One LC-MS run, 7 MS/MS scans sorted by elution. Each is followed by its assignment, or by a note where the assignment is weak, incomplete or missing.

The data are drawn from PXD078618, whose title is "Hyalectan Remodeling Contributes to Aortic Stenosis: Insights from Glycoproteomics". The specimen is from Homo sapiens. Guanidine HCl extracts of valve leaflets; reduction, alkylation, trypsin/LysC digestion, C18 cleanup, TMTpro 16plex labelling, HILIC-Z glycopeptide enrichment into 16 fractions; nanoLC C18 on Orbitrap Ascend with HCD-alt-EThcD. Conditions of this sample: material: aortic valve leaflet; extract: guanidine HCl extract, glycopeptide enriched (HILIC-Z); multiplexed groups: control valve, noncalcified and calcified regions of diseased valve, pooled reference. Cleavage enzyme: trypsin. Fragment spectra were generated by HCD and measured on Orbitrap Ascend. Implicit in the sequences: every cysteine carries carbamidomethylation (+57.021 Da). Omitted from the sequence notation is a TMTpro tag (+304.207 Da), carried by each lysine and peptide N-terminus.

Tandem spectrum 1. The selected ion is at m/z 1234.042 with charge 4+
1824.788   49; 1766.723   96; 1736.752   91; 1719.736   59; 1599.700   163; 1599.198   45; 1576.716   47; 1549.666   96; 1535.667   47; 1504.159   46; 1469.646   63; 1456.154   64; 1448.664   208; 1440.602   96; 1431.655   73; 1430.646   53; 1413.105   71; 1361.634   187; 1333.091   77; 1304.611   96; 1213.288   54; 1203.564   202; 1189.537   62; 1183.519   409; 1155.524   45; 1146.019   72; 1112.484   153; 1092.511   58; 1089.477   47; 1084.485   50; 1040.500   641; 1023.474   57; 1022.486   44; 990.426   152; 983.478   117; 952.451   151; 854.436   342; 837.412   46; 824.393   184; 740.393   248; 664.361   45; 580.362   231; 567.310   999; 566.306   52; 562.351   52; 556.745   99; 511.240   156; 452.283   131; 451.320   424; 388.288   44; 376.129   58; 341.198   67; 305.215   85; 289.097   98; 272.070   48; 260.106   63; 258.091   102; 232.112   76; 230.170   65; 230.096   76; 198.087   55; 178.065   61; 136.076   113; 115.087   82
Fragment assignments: 136.076 is Y immonium | 230.096 is PC-CO internal | 232.112 is CV-CO internal | 258.091 is PC internal | 260.106 is CV internal | 289.097 is CQ internal | 305.215 is intact tag | 376.129 is CQS internal | 451.320 is y1 | 452.283 is b1 | 562.351 is y2-H2O | 567.310 is b2 | 580.362 is y2 | 664.361 is b3 | 740.393 is y3 | 824.393 is b4 | 837.412 is y4-NH3 | 854.436 is y4 | 952.451 is b5 | 983.478 is y5 | 990.426 is b14++ | 1022.486 is y6-H2O | 1023.474 is y6-NH3 | 1040.500 is y6 | 1084.485 is a6 | 1089.477 is b16++ | 1112.484 is b6 | 1146.019 is b17++ | 1155.524 is a7 | 1183.519 is b7 | 1189.537 is b18++ | 1203.564 is y7 | 1304.611 is y8 | 1333.091 is b21++ | 1361.634 is y9 | 1413.105 is b22++ | 1430.646 is y10-H2O | 1431.655 is y10-H2O isotope | 1440.602 is b9 | 1448.664 is y10 | 1469.646 is b23++ | 1549.666 is b24++ | 1576.716 is y11 | 1599.198 is b25++ | 1599.700 is b25++ isotope | 1719.736 is y12-NH3 | 1736.752 is y12 | 1766.723 is b12
First choice: FDPCQCAPCPNN[Deamidated]GRPTLSGTECLCVCQSGTYGENCEK
Confidence: 90%
Alternative assignments: FDPCQCAPCPN[Deamidated]NGRPTLSGTECLCVCQSGTYGENCEK [10%]
The site of the modification is ambiguous.
Theoretical neutral mass: 4932.1295 Da
Matched intensity: 87%
Species: Homo sapiens
Measured neutral mass: 4932.139 Da

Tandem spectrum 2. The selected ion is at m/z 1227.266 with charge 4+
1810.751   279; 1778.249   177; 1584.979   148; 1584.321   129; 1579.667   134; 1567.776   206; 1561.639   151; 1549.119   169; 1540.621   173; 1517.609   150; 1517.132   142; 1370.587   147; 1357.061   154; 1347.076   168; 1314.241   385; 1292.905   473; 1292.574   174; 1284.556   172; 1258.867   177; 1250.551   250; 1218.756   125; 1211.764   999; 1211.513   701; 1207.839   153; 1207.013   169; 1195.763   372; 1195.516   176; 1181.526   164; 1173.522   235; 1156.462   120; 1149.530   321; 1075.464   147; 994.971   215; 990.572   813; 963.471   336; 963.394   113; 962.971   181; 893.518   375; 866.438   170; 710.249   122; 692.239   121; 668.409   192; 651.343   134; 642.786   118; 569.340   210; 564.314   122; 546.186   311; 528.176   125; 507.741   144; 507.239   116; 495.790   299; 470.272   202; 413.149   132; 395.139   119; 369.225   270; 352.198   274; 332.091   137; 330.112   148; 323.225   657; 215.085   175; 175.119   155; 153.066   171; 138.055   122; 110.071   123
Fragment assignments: 110.071 is H immonium | 175.119 is y1 | 352.198 is y3-NH3 | 369.225 is y3 | 470.272 is y4 | 495.790 is y9++ | 564.314 is b2 | 569.340 is y5 | 651.343 is b3 | 668.409 is y6 | 866.438 is b5 | 893.518 is y8 | 990.572 is y9 | 1540.621 is y26++
First choice: CVSTNM[Oxidation]CIPASFHCDEESDCPDRSDEFGCMPPQVVTPPR with an M+1 precursor
Confidence: 85%
Theoretical neutral mass: 4904.0698 Da
Matched intensity: 24%
Species: Homo sapiens
Measured neutral mass: 4905.035 Da (M+1 peak)

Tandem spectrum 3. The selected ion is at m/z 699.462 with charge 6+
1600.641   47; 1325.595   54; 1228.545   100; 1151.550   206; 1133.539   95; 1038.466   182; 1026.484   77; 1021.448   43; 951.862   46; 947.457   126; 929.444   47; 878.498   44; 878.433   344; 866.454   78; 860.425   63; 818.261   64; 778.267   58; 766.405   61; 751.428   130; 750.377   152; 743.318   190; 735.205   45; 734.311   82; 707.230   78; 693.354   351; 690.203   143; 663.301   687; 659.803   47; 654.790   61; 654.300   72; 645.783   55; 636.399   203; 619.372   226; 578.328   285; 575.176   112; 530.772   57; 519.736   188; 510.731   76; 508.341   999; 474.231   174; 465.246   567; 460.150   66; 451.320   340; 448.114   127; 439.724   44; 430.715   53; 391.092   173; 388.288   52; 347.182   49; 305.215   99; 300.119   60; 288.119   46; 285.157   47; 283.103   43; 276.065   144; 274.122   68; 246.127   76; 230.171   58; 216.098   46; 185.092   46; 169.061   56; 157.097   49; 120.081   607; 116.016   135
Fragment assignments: 120.081 is F immonium | 157.097 is PS-CO internal | 185.092 is PS internal | 216.098 is SQ internal | 246.127 is CI-CO internal | 274.122 is CI internal | 276.065 is CD internal | 288.119 is TGE internal | 300.119 is PSD internal | 305.215 is intact tag | 391.092 is CDD internal | 448.114 is CDDG internal | 451.320 is y1 | 460.150 is CPSD internal | 465.246 is b1 | 508.341 is y2 | 575.176 is PSDCN[Deamidated] internal | 578.328 is b2 | 619.372 is y3-NH3 | 636.399 is y3 | 654.300 is y9-H2O++ | 654.790 is y9-NH3++ | 663.301 is y9++ | 690.203 is PSDCN[Deamidated]D internal | 693.354 is b3 | 734.311 is y10-H2O++ | 743.318 is y10++ | 750.377 is b4 | 751.428 is y4 | 860.425 is b5-H2O | 866.454 is y5 | 878.433 is b5 | 1021.448 is b6-NH3 | 1026.484 is y6 | 1038.466 is b6 | 1133.539 is b7-H2O | 1151.550 is b7 | 1228.545 is y8 | 1325.595 is y9
First choice: CIDGQCICDDGFTGEDCSQLACPSDCN[Deamidated]DQGK
Confidence: 99%
Theoretical neutral mass: 4190.7187 Da
Matched intensity: 81%
Species: Homo sapiens
Measured neutral mass: 4190.728 Da

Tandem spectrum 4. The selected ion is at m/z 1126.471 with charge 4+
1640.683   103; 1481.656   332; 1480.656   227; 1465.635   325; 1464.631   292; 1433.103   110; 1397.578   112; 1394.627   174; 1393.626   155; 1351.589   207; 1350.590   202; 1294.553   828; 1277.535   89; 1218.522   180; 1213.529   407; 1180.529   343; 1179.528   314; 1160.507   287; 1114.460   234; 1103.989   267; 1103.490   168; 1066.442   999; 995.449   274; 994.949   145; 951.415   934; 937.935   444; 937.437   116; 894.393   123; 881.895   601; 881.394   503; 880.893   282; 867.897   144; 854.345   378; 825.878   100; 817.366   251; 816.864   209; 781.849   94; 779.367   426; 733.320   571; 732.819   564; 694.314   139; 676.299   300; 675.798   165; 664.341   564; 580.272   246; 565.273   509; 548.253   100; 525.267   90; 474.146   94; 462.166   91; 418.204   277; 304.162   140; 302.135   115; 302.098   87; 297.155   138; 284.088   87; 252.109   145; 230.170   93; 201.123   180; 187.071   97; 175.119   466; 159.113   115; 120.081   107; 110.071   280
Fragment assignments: 110.071 is H immonium | 120.081 is F immonium | 175.119 is y1 | 187.071 is GE internal | 252.109 is HN internal | 284.088 is N[Deamidated]GE-H2O internal | 297.155 is PAQ internal | 302.098 is N[Deamidated]GE internal | 302.135 is SVD internal | 304.162 is y2 | 418.204 is y3 | 462.166 is CSVD internal | 525.267 is PAQID internal | 565.273 is y4 | 580.272 is b2 | 664.341 is y5 | 675.798 is b8++ | 676.299 is b3-H2O | 694.314 is b3 | 732.819 is b9++ | 733.320 is b9++ isotope | 779.367 is y6 | 816.864 is b11++ | 817.366 is b11++ isotope | 854.345 is b4 | 880.893 is b12++ | 881.394 is b12++ isotope | 881.895 is b12++ 2nd isotope | 894.393 is y7 | 937.437 is b13++ | 994.949 is b14++ | 995.449 is b14++ isotope | 1066.442 is y9 | 1114.460 is b6 | 1179.528 is y10 | 1180.529 is y10 isotope | 1213.529 is b7 | 1277.535 is y11-NH3 | 1294.553 is y11 | 1350.590 is b8 | 1351.589 is b8 isotope | 1393.626 is y12 | 1394.627 is y12 isotope | 1464.631 is b9 | 1465.635 is b9 isotope | 1480.656 is y13 | 1481.656 is y13 isotope | 1640.683 is y14
First choice: CDNCPYVHNPAQIDTDNN[Deamidated]GEGDACSVDIDGDDVFNER
Confidence: 50%
Alternative assignments: CDNCPYVHNPAQIDTDN[Deamidated]NGEGDACSVDIDGDDVFNER [30%]; CDNCPYVHNPAQ[Deamidated]IDTDNNGEGDACSVDIDGDDVFNER [10%]
The site of the modification is ambiguous.
Species: Homo sapiens
Measured neutral mass: 4501.855 Da

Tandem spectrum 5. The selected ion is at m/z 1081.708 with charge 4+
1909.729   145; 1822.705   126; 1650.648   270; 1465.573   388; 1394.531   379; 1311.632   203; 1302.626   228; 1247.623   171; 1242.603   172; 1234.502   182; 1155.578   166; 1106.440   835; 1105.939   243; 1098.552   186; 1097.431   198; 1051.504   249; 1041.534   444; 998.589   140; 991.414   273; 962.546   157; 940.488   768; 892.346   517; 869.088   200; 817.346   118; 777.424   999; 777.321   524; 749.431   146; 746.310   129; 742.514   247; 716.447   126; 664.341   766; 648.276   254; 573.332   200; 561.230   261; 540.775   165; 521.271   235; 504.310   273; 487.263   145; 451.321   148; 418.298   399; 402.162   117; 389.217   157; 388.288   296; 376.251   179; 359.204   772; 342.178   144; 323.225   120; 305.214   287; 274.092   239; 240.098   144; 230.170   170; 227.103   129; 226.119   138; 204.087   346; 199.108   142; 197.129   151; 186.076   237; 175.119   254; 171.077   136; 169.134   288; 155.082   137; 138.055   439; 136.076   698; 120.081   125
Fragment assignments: 120.081 is F immonium | 136.076 is Y immonium | 155.082 is PG internal | 175.119 is y1 | 199.108 is Q[Deamidated]P-CO internal | 227.103 is Q[Deamidated]P internal | 305.214 is intact tag | 342.178 is y3-NH3 | 359.204 is y3 | 376.251 is b1 | 504.310 is b2 | 561.230 is PGFSGD internal | 648.276 is y5 | 664.341 is b3 | 749.431 is a4 | 777.321 is y6 | 777.424 is b4 | 892.346 is y7 | 940.488 is b5 | 991.414 is y8 | 1041.534 is b6 | 1097.431 is y20-NH3++ | 1098.552 is b7 | 1105.939 is y20++ | 1106.440 is y9 | 1155.578 is b8 | 1234.502 is y10 | 1242.603 is b9 | 1311.632 is b10-H2O | 1394.531 is y11 | 1465.573 is y12 | 1650.648 is y14 | 1822.705 is y16 | 1909.729 is y17
First choice: AQCIYTGGSSYTCSCLPGFSGDGQACQDVDECQ[Deamidated]PSR
Confidence: 98%
Theoretical neutral mass: 4322.7880 Da
Matched intensity: 66%
Species: Homo sapiens
Measured neutral mass: 4322.803 Da

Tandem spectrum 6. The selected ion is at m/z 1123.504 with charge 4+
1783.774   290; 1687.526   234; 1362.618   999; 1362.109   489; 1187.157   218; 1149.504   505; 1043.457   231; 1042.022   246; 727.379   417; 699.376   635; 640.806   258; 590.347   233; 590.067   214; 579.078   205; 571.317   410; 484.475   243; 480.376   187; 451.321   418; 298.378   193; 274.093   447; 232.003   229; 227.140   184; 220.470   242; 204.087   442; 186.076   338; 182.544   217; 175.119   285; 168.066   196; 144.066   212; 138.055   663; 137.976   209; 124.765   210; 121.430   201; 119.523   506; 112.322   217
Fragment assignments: 175.119 is y1 | 571.317 is b2 | 640.806 is b8++ | 699.376 is b3 | 727.379 is y5 | 1149.504 is y17++ | 1783.774 is y28++
First choice: EHQPEPEEETEQPTLDYN[Deamidated]DQIEREDYEDFEYIR
Confidence: 30%
Alternative assignments: EHQPEPEEETEQPTLDYNDQ[Deamidated]IEREDYEDFEYIR [30%]; EHQPEPEEETEQ[Deamidated]PTLDYNDQIEREDYEDFEYIR [15%]; EHQPEPEEETEQPTLDYNDQIEREDYEDFEYIR with an M+1 precursor [5%]
Measured neutral mass: 4489.987 Da

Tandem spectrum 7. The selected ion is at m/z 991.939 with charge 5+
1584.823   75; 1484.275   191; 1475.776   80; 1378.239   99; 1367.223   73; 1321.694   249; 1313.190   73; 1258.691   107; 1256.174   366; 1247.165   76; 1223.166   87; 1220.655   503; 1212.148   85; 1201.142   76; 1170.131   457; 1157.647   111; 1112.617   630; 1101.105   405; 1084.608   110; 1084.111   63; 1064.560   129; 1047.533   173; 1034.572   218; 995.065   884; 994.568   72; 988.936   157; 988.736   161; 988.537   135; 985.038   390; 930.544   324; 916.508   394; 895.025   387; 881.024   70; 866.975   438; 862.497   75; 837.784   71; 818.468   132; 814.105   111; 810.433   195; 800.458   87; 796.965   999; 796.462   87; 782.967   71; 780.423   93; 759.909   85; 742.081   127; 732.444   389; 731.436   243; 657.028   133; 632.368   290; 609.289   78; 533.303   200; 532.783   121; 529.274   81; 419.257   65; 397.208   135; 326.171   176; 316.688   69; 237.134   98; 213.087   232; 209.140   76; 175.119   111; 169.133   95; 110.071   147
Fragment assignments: 110.071 is H immonium | 175.119 is y1 | 209.140 is VH-CO internal | 213.087 is PD internal | 237.134 is VH internal | 326.171 is EPV internal | 397.208 is EPVA internal | 419.257 is b1 | 529.274 is y4 | 532.783 is y9++ | 533.303 is b2 | 609.289 is PVAEPD internal | 632.368 is b3 | 657.028 is y17+++ | 731.436 is b4 | 732.444 is b8++ | 742.081 is y20+++ | 759.909 is y13++ | 780.423 is y21+++ | 796.965 is b9++ | 800.458 is b5-H2O | 810.433 is y14++ | 814.105 is y22+++ | 818.468 is b5 | 837.784 is y23+++ | 866.975 is y15++ | 895.025 is b11++ | 916.508 is y16++ | 930.544 is b12++ | 985.038 is y17++ | 988.537 is p-NH3^5 | 988.736 is p-NH3^5 isotope | 988.936 is p-NH3^5 2nd isotope | 995.065 is b13++ | 1034.572 is y18++ | 1047.533 is y9-NH3 | 1064.560 is y9 | 1084.111 is y19++ | 1084.608 is y19++ isotope | 1101.105 is b15++ | 1112.617 is y20++ | 1157.647 is b16++ | 1170.131 is y21++ | 1212.148 is y22-NH3++ | 1220.655 is y22++ | 1223.166 is b17++ | 1247.165 is y23-H2O++ | 1256.174 is y23++ | 1258.691 is b18++ | 1313.190 is y24-NH3++ | 1321.694 is y24++ | 1378.239 is y25++ | 1484.275 is y27++
First choice: NNVVSVNKEPVAEPDIMATN[Deamidated]GVVHVITNVLQPPANRPQER
Confidence: 98%
Theoretical neutral mass: 4954.6584 Da
Matched intensity: 93%
Species: Homo sapiens
Measured neutral mass: 4954.659 Da